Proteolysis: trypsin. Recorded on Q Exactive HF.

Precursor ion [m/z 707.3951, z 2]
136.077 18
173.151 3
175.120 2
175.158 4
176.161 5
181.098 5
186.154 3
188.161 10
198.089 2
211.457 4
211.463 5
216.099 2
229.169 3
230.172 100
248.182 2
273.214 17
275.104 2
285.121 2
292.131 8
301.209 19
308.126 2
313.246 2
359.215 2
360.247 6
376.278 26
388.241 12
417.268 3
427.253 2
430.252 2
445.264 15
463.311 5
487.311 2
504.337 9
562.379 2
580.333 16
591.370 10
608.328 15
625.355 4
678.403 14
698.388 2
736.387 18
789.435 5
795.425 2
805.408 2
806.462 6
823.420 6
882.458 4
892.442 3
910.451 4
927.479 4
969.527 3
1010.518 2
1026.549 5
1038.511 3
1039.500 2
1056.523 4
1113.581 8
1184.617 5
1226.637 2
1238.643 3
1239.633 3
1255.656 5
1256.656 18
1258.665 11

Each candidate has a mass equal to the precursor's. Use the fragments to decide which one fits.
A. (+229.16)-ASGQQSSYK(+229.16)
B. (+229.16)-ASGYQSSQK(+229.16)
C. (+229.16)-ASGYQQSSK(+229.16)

Result: B, (+229.16)-ASGYQSSQK(+229.16). Ion types: b and y; matched: 8 for A, 16 for B and 13 for C.

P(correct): 90%
Peak identities:
- 136.077: imm Y
- 198.089: QS-18 internal
- 216.099: QS internal
- 230.172: intact tag
- 273.214: a1
- 292.131: YQ internal
- 301.209: b1
- 308.126: SGY internal
- 360.247: a2
- 376.278: y1
- 388.241: b2
- 417.268: a3
- 427.253: b3-18
- 445.264: b3
- 487.311: y2-17
- 504.337: y2
- 580.333: a4
- 591.370: y3
- 608.328: b4
- 678.403: y4
- 698.388: prec-18(2+)
- 736.387: b5
- 789.435: y5-17
- 795.425: a6
- 805.408: b6-18
- 806.462: y5
- 823.420: b6
- 882.458: a7
- 892.442: b7-18
- 910.451: b7
- 969.527: y6
- 1010.518: a8
- 1026.549: y7
- 1038.511: b8
- 1113.581: y8